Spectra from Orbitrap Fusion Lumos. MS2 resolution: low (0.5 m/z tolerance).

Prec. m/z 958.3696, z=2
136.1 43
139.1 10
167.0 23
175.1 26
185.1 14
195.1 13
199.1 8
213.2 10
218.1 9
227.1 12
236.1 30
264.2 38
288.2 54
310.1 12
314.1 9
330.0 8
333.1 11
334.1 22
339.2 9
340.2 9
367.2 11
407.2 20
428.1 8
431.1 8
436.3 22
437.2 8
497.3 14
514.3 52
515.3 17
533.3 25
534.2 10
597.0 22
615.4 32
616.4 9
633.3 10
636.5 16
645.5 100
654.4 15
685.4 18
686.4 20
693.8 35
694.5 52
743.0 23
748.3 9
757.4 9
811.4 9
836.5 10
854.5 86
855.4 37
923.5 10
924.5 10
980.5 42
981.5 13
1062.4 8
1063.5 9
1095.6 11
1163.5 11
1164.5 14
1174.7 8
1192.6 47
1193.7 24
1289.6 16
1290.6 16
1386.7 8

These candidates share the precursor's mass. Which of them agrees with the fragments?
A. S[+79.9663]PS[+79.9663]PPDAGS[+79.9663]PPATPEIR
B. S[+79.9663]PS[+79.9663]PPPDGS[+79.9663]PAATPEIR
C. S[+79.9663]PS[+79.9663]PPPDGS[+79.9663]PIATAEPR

Answer B: S[+79.9663]PS[+79.9663]PPPDGS[+79.9663]PAATPEIR.

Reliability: confident, 99%
Peak annotations: 167.0 is b2-H3PO4 | 175.1 is y1 | 288.2 is y2 | 334.1 is b3-H3PO4 | 431.1 is b4-H3PO4 | 497.3 is y4-NH3 | 514.3 is y4 | 515.3 is y4 isotope | 615.4 is y5 | 616.4 is y5 isotope | 645.5 is y13-H3PO4++ | 686.4 is y6 | 694.5 is y13++ | 743.0 is y14++ | 757.4 is y7 | 836.5 is y8-H2O | 854.5 is y8 | 855.4 is y8 isotope | 923.5 is y9-H3PO4 | 980.5 is y10-H3PO4 | 981.5 is y10-H3PO4 isotope | 1062.4 is b9 | 1095.6 is y11-H3PO4 | 1192.6 is y12-H3PO4 | 1289.6 is y13-H3PO4 | 1290.6 is y12 | 1386.7 is y14-H3PO4